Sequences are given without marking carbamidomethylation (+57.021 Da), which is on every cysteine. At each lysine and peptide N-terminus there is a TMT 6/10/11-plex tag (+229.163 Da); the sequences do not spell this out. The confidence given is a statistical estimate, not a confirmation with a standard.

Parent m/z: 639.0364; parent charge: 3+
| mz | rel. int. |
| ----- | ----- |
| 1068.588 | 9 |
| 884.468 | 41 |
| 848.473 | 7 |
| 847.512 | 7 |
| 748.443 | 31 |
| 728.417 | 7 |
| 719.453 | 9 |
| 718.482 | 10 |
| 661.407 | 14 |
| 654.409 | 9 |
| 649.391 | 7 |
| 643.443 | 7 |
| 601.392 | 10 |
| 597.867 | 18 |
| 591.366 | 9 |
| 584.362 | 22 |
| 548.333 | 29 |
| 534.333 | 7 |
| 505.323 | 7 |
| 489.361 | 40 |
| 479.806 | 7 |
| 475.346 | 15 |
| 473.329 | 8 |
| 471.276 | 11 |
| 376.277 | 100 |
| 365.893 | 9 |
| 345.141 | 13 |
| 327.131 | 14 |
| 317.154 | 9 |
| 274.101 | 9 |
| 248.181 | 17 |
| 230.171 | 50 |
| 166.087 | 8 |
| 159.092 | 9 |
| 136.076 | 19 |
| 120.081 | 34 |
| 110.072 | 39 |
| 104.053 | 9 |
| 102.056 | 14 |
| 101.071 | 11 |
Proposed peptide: GPSLQGDLAVSGDIK [secure, 99%]
Mods: only the fixed ones; Formula: C78[13C]8H145N19[15N]2O27; Intensity explained: 48%; Cleavages seen: 8 of 14; Protein: Neuroblast differentiation-associated protein AHNAK (AHNAK, Q09666); Location: 5367-5381; Organism: Homo sapiens; Observed mass: 1914.087 Da; Residues the ladder does not order: G1-S3, Q5-D7, L8-A9, G12-D13
Peak annotations: 101.071 = immonium Q | 230.171 = cleaved tag | 376.277 = y1 | 471.276 = b3 | 489.361 = y2 | 584.362 = b4 | 661.407 = y4 | 748.443 = y5 | 847.512 = y6 | 884.468 = b7 | 1068.588 = b9

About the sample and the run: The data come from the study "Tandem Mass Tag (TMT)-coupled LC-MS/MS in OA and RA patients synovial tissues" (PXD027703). Organism(s): Homo sapiens. The sample: run type: fraction series; material: synovial tissue; mixed groups: rheumatoid arthritis pools and osteoarthritis pools; extract: high pH reversed-phase peptide fraction. Proteins were digested with trypsin. For these measurements the instrument was Q Exactive and fragmentation was done by HCD.